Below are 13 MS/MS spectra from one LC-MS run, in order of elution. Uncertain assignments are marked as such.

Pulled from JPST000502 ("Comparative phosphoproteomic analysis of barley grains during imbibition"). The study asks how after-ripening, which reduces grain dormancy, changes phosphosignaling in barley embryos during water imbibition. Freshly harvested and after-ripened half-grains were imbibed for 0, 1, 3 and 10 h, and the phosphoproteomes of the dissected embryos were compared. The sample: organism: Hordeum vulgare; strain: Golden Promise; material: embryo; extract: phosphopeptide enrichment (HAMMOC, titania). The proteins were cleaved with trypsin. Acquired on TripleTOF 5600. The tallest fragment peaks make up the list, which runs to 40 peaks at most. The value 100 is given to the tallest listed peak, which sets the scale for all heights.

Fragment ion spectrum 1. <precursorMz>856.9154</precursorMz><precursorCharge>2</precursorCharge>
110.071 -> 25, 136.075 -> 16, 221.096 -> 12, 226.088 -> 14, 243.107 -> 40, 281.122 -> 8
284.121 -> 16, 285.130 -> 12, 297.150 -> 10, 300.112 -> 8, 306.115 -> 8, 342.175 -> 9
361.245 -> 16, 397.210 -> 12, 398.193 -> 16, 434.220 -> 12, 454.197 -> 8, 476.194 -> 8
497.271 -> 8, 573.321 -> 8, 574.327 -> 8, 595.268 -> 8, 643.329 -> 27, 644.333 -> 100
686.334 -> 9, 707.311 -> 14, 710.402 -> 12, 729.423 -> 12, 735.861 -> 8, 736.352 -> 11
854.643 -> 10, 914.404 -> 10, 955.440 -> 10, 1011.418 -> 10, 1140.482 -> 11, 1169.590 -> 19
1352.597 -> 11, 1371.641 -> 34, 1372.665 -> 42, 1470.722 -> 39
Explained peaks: 136.075 = Imm-Y, 243.107 = b2, 342.175 = b3, 361.245 = y3, 573.321 = y5, 686.334 = y11^2, 729.423 = y6, 735.861 = y12^2, 1169.590 = y9, 1371.641 = y11, 1470.722 = y12
First choice: NQVSDNYYRPDLTK
Conf.: 90%
Molecular formula: C74H113N21O26; Share of listed intensity explained: 31%; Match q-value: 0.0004; Precursor neutral mass: 1711.816 Da

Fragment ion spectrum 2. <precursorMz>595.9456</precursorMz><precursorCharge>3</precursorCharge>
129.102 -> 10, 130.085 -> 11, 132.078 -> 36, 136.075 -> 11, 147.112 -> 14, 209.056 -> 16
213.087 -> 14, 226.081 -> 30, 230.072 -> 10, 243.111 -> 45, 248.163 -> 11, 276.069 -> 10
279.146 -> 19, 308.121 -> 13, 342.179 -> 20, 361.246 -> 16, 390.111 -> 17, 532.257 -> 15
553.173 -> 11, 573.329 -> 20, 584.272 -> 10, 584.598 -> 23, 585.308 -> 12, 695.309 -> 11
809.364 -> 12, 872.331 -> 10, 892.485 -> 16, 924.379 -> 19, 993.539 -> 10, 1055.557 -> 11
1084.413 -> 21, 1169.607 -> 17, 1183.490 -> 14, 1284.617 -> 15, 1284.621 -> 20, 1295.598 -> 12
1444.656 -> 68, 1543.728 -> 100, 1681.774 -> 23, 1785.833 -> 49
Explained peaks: 129.102 = y1-H2O, 130.085 = y1-NH3, 136.075 = Imm-Y, 147.112 = y1, 213.087 = int(PD), 226.081 = b2-NH3, 243.111 = b2, 248.163 = y2, 276.069 = int(C[Carbamidomethyl]D), 342.179 = b3, 361.246 = y3, 390.111 = int(C[Carbamidomethyl]DN), 532.257 = int(YRPD), 553.173 = int(C[Carbamidomethyl]DNY), 573.329 = y5, 585.308 = y9^2, 892.485 = y7, 1055.557 = y8, 1169.607 = y9, 1284.621 = y10, 1444.656 = y11, 1543.728 = y12, 1785.833 = precursor
First choice: NQVC[Carbamidomethyl]DNYYRPDLTK
Conf.: 99%
Molecular formula: C76H116N22O26S; Share of listed intensity explained: 67%; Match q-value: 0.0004; Precursor neutral mass: 1784.815 Da

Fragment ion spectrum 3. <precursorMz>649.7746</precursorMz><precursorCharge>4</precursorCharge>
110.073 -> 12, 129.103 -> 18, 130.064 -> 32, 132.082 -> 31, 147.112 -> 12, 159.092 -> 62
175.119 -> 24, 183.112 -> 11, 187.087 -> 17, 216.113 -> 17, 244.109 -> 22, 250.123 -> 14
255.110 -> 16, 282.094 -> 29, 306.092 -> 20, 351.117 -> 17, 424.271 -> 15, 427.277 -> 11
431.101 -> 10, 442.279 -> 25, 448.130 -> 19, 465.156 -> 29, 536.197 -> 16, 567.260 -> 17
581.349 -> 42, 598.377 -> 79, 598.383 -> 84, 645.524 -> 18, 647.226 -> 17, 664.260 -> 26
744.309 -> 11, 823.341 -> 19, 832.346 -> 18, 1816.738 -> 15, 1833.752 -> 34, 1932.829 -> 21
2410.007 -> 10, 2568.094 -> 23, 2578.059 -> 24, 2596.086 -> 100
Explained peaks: 129.103 = y1-H2O, 147.112 = y1, 159.092 = Imm-W, 645.524 = precursor-NH3^4, 2410.007 = y18
First choice: WYDFDDRC[Glutathione]VSGLENEDSIK
Conf.: 25%
Precursor neutral mass: 2595.069 Da

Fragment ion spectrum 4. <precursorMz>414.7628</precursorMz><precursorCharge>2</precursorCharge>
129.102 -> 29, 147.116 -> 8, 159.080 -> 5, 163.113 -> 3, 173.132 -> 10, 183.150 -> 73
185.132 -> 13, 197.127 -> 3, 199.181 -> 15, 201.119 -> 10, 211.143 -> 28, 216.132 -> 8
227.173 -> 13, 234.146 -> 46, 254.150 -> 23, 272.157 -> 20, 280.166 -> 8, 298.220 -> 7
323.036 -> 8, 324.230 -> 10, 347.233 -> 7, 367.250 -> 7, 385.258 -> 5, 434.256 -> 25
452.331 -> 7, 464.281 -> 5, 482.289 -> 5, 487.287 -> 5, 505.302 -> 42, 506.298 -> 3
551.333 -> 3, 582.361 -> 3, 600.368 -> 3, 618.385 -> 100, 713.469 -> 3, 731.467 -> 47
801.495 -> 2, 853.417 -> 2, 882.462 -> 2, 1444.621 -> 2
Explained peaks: 129.102 = y1-H2O, 183.150 = a2, 211.143 = b2, 216.132 = y2-H2O, 234.146 = y2, 324.230 = b3, 347.233 = y3, 434.256 = y4, 464.281 = b5-H2O, 482.289 = b5, 487.287 = y5-H2O, 505.302 = y5, 600.368 = y6-H2O, 618.385 = y6, 713.469 = y7-H2O, 731.467 = y7
First choice: PLLASLSK
Conf.: 99%
Molecular formula: C38H69N9O11; Share of listed intensity explained: 70%; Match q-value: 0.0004; Precursor neutral mass: 827.511 Da

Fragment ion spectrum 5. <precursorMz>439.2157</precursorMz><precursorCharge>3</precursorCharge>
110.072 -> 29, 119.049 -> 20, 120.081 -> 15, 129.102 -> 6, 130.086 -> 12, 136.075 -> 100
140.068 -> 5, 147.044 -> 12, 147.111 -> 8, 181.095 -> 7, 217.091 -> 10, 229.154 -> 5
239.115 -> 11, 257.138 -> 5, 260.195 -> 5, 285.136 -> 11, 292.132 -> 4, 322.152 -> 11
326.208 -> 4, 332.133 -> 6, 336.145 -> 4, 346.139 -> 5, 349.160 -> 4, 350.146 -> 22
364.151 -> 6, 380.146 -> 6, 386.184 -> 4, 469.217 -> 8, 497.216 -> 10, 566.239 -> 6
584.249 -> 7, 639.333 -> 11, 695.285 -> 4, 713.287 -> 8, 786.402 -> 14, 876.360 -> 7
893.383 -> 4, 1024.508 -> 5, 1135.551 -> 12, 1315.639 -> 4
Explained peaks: no assignments
First choice: unassigned
Precursor neutral mass: 1314.625 Da

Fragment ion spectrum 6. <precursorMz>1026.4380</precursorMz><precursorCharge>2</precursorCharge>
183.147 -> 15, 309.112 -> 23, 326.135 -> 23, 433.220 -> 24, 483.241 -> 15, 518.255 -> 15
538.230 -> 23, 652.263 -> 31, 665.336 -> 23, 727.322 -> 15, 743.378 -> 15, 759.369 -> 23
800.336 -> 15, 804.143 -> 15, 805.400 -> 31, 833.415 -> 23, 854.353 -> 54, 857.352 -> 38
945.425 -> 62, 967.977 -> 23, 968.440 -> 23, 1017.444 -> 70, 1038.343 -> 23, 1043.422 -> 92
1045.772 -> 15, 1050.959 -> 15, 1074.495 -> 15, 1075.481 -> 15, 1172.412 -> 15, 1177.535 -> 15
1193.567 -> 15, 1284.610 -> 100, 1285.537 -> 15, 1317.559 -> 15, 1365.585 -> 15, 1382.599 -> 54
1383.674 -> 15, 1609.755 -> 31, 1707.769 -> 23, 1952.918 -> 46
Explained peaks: 433.220 = y4, 538.230 = b5-H2O, 652.263 = b6-H2O, 759.369 = y8-H3PO4, 800.336 = y7, 857.352 = y8, 945.425 = y10-H3PO4, 1017.444 = precursor-H2O^2, 1043.422 = y10, 1074.495 = y11-H3PO4, 1177.535 = b11-H2O, 1284.610 = y13-H3PO4, 1285.537 = y12, 1365.585 = y13-NH3, 1382.599 = y13, 1609.755 = y16-H3PO4
First choice: QTN[Deamidated]PNNPLEGEGS[Phospho]LSGNSR
Conf.: 35%
Lower-ranked matches: QTNPNNPLEGEGSLS[Phospho]GNSR isolated at M+1, probability 30%; Q[Deamidated]TNPNNPLEGEGS[Phospho]LSGNSR, probability 5%; QTNPNN[Deamidated]PLEGEGS[Phospho]LSGNSR, probability 5%
Precursor neutral mass: 2050.861 Da

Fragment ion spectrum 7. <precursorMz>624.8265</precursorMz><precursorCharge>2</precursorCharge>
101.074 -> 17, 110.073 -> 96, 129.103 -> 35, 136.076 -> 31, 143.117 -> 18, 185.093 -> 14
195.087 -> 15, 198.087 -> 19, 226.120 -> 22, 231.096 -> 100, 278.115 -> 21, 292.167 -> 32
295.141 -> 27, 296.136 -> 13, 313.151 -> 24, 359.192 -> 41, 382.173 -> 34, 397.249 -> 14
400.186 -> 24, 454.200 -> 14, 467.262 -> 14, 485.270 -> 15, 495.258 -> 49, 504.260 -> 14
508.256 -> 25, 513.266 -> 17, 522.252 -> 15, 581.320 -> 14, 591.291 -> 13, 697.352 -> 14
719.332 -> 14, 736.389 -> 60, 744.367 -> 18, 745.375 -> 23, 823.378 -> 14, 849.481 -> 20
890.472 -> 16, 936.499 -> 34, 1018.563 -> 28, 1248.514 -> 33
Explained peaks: 136.076 = Imm-Y, 185.093 = b2, 226.120 = int(PQ), 231.096 = y2, 292.167 = int(YK), 295.141 = b3-H2O, 313.151 = b3, 359.192 = y3, 382.173 = b4-H2O, 400.186 = b4, 485.270 = a5, 495.258 = b5-H2O, 513.266 = b5, 522.252 = y4, 581.320 = y10^2, 736.389 = y6, 849.481 = y7, 890.472 = b8, 936.499 = y8, 1018.563 = b9
First choice: SPQSIITYKPD
Conf.: 99%
Molecular formula: C56H89N13O19; Share of listed intensity explained: 58%; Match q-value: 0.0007; Precursor neutral mass: 1247.638 Da

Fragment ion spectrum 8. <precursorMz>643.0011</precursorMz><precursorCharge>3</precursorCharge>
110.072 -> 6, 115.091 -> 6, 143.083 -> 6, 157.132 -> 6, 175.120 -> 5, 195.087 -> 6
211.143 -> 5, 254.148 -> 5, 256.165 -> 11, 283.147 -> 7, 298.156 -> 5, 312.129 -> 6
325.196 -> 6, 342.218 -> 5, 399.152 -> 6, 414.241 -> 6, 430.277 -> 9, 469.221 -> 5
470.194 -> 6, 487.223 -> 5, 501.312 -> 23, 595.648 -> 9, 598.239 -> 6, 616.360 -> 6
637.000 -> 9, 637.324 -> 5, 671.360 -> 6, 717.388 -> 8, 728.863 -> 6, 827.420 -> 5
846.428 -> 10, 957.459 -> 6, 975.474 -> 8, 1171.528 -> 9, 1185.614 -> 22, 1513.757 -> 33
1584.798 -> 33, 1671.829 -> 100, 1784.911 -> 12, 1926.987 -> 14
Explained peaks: 143.083 = b2, 175.120 = y1, 211.143 = int(PL), 256.165 = b3, 342.218 = y3-NH3, 414.241 = b5, 430.277 = y4, 501.312 = y5, 637.000 = precursor-H2O^3, 637.324 = precursor-NH3^3, 671.360 = y12^2, 717.388 = y7, 728.863 = y13^2, 827.420 = y16-H2O^2, 846.428 = y8, 957.459 = y9-H2O, 975.474 = y9, 1185.614 = y11, 1513.757 = y14, 1584.798 = y15, 1671.829 = y16, 1784.911 = y17, 1926.987 = precursor
First choice: AALSAGDRPLEETDAAAIR
Conf.: 99%
Molecular formula: C80H135N25O30; Share of listed intensity explained: 77%; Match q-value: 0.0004; Precursor neutral mass: 1925.981 Da

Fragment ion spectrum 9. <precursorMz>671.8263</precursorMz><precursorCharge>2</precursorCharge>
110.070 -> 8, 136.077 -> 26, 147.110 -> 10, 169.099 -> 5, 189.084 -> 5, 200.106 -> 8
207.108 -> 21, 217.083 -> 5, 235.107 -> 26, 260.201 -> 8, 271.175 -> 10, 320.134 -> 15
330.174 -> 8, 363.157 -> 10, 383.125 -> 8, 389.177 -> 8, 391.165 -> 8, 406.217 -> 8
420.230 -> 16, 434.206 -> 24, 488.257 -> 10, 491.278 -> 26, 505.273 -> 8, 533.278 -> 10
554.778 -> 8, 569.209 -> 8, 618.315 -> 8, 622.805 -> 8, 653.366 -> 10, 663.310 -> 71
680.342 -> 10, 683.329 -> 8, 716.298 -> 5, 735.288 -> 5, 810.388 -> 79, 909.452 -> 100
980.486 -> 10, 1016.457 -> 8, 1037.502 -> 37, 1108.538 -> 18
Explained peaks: 136.077 = Imm-Y, 147.110 = y1, 200.106 = int(AGA), 235.107 = b2, 260.201 = y2, 391.165 = int(FGDA), 420.230 = y3, 434.206 = b5, 533.278 = b6, 554.778 = y11^2, 663.310 = y6, 680.342 = b7, 810.388 = y7, 909.452 = y8, 980.486 = y9, 1037.502 = y10, 1108.538 = y11
First choice: AYAGAVFGDAC[Carbamidomethyl]LK
Conf.: 99%
Molecular formula: C60H91N15O18S; Share of listed intensity explained: 69%; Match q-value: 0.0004; Precursor neutral mass: 1341.638 Da

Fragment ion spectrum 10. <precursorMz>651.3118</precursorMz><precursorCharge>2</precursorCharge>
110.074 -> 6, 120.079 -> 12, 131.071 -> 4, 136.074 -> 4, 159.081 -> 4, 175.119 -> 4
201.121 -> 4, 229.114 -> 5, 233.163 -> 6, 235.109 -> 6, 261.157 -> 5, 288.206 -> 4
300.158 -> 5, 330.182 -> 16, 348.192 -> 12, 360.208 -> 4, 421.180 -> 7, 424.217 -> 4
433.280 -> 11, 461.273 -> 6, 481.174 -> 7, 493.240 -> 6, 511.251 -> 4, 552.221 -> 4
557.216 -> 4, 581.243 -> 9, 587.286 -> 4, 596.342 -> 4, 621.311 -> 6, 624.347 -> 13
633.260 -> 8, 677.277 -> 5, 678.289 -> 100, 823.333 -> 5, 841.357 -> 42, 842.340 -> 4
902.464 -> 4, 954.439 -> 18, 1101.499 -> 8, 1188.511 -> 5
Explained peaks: no assignments
First choice: no confident match
Precursor neutral mass: 1300.609 Da

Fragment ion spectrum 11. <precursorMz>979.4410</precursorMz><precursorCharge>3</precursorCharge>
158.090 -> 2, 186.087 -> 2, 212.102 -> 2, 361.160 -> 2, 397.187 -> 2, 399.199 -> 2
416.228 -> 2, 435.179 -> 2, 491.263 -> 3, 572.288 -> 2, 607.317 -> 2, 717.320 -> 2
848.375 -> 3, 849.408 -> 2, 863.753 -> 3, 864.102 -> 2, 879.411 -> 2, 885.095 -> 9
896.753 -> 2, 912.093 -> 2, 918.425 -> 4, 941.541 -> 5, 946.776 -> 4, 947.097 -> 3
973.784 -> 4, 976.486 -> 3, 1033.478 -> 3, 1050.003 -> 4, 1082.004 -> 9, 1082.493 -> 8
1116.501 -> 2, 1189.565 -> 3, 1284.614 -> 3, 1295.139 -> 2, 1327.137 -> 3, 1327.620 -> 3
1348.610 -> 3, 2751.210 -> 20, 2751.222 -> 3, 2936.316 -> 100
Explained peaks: 158.090 = a2, 186.087 = b2, 397.187 = b5, 399.199 = y4-NH3, 416.228 = y4, 607.317 = b7, 848.375 = y8, 946.776 = precursor-H3PO4^3, 1033.478 = y21^2, 1050.003 = y22-CH4SO^2, 1082.004 = y22^2, 1116.501 = y23-H3PO4^2, 1327.137 = y28-H3PO4^2, 2751.222 = y28, 2936.316 = precursor
First choice: NAPGGPLS[Phospho]PGGFSVNRPGTGGMM[Oxidation]PGMPGSR
Conf.: 35%
Lower-ranked matches: NAPGGPLS[Phospho]PGGFSVNRPGTGGMMPGM[Oxidation]PGSR, probability 15%; NAPGGPLS[Phospho]PGGFSVNRPGTGGMMP[Oxidation]GMPGSR, probability 10%
The fragments leave the site open.
Precursor neutral mass: 2935.301 Da

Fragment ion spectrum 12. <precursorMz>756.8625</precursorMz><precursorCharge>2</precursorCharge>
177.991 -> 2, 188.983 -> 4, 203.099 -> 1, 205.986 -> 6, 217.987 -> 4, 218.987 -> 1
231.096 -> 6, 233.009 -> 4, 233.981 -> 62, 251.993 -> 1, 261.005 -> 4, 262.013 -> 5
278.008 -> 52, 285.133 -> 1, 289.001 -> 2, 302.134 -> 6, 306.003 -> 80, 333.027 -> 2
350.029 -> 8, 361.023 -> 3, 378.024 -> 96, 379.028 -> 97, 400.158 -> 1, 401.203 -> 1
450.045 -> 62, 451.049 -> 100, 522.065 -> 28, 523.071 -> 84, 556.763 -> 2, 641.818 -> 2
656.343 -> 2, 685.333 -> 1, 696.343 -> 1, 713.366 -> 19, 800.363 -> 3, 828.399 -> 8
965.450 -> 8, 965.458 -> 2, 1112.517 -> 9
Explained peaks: 203.099 = a2, 231.096 = b2, 302.134 = b3, 401.203 = b4, 556.763 = y9^2, 641.818 = y11^2, 656.343 = y5, 685.333 = b6, 696.343 = y6-NH3, 713.366 = y6, 800.363 = b7, 828.399 = y7, 965.458 = y8, 1112.517 = y9
First choice: TEAVFHDGPQQQR
Conf.: 90%
Molecular formula: C64H97N21O22; Share of listed intensity explained: 8%; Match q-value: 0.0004; Precursor neutral mass: 1511.710 Da

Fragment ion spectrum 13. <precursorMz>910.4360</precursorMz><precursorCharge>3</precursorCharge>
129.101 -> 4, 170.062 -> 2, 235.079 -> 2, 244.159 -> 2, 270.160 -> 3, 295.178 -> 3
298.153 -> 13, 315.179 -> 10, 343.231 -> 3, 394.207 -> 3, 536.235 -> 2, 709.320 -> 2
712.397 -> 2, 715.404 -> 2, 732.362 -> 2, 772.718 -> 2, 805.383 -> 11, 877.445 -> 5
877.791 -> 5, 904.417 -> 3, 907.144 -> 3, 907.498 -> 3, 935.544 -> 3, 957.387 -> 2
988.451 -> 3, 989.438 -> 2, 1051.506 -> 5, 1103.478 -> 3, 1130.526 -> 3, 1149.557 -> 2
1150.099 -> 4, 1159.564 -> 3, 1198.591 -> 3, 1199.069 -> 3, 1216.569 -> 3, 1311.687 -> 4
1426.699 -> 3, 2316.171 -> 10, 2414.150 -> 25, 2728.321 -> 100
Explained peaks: 129.101 = y1-H2O, 298.153 = b2-NH3, 315.179 = b2, 343.231 = y3, 394.207 = int(PGPAA), 709.320 = b14^2, 712.397 = y7-H3PO4, 805.383 = y24^3, 877.445 = precursor-H3PO4^3, 904.417 = precursor-NH3^3, 1051.506 = y10, 1130.526 = y22^2, 1198.591 = y11, 1199.069 = y24-NH3^2, 1311.687 = y12, 1426.699 = y13, 2316.171 = y24-H3PO4, 2414.150 = y24
First choice: WKPGPAASSTGFDDLFAGIGRSS[Phospho]PVK isolated at M+1
Conf.: 70%
Lower-ranked matches: WKPGPAASSTGFDDLFAGIGRS[Phospho]SPVK isolated at M+1, probability 20%
The fragments leave the site open.
Precursor neutral mass: 2728.286 Da (M+1 peak)